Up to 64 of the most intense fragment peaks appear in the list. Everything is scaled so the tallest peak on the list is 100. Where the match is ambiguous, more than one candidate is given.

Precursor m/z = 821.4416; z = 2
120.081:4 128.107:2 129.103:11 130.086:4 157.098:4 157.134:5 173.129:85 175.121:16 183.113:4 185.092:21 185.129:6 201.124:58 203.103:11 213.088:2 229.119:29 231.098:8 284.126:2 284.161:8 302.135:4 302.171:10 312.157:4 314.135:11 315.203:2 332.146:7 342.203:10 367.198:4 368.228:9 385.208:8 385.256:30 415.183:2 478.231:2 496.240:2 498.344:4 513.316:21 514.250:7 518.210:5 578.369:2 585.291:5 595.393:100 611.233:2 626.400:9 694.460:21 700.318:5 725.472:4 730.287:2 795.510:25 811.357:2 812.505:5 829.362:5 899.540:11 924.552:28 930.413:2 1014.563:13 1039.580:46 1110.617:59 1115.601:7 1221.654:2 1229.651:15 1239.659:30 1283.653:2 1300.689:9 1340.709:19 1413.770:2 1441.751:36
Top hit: TVTTEADETVPLPLR, 0.99
Modifications: none
Chemical formula: C71H120N18O26
Monoisotopic mass: 1640.8621 Da
Share of listed intensity explained: 77%
Order not shown by the fragments: T1-V2, P13-L14
Peak assignments: 173.129 -> a2 | 175.121 -> y1 | 183.113 -> b2-H2O | 185.092 -> internal-TT-H2O | 201.124 -> b2 | 203.103 -> internal-TT | 213.088 -> internal-TE-H2O | 231.098 -> internal-TE | 284.126 -> internal-TEA-H2O | 284.161 -> b3-H2O | 302.135 -> internal-TEA | 302.171 -> b3 | 314.135 -> internal-TTE-H2O | 332.146 -> internal-TTE | 368.228 -> y3-NH3 | 385.208 -> b4-H2O | 385.256 -> y3 | 498.344 -> y4 | 514.250 -> b5-H2O | 578.369 -> y5-NH3 | 585.291 -> b6-H2O | 595.393 -> y5 | 694.460 -> y6 | 700.318 -> b7-H2O | 795.510 -> y7 | 829.362 -> b8-H2O | 924.552 -> y8 | 930.413 -> b9-H2O | 1039.580 -> y9 | 1110.617 -> y10 | 1221.654 -> y11-H2O | 1239.659 -> y11 | 1340.709 -> y12 | 1441.751 -> y13

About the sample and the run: Material from Microbacterium sp. was analysed. Sample conditions: strain: HG3. The digesting enzyme was trypsin. The experiment used Q Exactive HF as its mass spectrometer.